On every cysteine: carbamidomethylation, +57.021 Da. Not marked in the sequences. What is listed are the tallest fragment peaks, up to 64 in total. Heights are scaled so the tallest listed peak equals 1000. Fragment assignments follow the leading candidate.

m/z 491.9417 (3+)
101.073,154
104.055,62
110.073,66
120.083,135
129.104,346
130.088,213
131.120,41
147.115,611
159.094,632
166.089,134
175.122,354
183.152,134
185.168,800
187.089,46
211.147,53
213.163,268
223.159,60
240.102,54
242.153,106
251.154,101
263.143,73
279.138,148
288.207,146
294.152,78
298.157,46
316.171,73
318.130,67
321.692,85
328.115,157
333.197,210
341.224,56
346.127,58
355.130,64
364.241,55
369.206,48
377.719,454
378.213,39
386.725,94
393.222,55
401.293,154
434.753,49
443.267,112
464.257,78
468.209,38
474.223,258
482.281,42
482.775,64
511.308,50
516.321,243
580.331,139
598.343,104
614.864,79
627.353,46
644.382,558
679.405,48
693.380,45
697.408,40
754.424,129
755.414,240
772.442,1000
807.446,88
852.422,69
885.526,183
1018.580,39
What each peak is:
imm Q 101.073
imm M 104.055
imm H 110.073
imm F 120.083
y1-H2O 129.104
y1-NH3 130.088
y1 147.115
a2 223.159
b2 251.154
y2 294.152
b3 364.241
y3 393.222
y4 464.257
b4 511.308
b5-H2O 580.331
b5 598.343
b6-H2O 679.405
b6 697.408
Putative peptide: HIIFSVANQAVM(+15.99)K (prob. 99%)
Mods: oxidation on M12; Molecular formula: C66H108N18O18S; Calculated mass: 1472.7810 Da; Mass error: +15.1 ppm; Protein match: Large ribosomal subunit protein bL20 (rplT, A0A1D2LY64); Species: Brochothrix thermosphacta

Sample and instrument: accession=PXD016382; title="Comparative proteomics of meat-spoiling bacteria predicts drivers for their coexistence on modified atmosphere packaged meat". Recorded for this sample: material: bacterial cells; medium: meat simulation medium; time: exponential growth phase. The protein sample was treated with trypsin for digestion. Acquisition: HCD on Q Exactive HF-X.